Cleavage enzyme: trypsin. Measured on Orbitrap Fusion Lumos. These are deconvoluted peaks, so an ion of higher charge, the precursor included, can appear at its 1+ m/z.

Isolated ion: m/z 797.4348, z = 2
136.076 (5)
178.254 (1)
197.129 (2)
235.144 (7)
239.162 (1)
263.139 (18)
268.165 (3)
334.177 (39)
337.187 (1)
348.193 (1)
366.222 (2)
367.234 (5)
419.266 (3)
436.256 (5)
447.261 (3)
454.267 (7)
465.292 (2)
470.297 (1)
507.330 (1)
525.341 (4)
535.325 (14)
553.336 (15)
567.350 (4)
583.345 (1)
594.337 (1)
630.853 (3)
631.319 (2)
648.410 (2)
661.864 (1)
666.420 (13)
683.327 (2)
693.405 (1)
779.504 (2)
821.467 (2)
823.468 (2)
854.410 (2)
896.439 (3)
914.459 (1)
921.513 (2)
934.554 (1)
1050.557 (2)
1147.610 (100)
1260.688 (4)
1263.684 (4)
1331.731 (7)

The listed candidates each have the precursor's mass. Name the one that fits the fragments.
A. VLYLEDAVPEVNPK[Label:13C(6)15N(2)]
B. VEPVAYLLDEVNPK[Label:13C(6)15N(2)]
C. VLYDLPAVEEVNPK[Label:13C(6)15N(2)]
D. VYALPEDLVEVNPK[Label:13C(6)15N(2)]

Answer: D, VYALPEDLVEVNPK[Label:13C(6)15N(2)]. Ion types: b and y; matched: 3 for A, 3 for B, 4 for C and 13 for D.

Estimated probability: 0.99
Fragment ions:
136.076 immonium Y
235.144 a(2)+
263.139 b(2)+
334.177 b(3)+
348.193 int YAL
366.222 y(3)+
419.266 a(4)+
447.261 b(4)+
465.292 y(4)+
594.337 y(5)+
630.853 y(11)++
683.327 int PEDLVE
693.405 y(6)+
921.513 y(8)+
1050.557 y(9)+
1147.610 y(10)+
1260.688 y(11)+
1331.731 y(12)+